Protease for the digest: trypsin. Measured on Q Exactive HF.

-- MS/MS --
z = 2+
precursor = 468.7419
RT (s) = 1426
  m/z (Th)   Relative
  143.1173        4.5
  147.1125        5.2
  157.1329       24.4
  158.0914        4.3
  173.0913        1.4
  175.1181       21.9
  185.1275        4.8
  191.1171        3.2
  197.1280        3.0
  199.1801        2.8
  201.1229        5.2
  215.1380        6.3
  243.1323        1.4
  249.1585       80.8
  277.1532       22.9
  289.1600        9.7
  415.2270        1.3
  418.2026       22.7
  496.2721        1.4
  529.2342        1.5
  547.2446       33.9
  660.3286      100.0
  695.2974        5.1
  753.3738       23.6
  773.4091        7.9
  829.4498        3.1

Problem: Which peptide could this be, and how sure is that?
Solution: YILEQ(+0.98)GGR
ID confidence: high, 99%

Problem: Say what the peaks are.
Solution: y1 = 175.1181, y3 = 289.1600, y4 = 418.2026, y5 = 547.2446, y6 = 660.3286, y7 = 773.4091, b2 = 277.1532, y1-17 = 158.0914, y5-18 = 529.2342, a2 = 249.1585, int LE-28 = 215.1380, int LE = 243.1323

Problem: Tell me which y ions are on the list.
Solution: y1, y3, y4, y5, y6 and y7.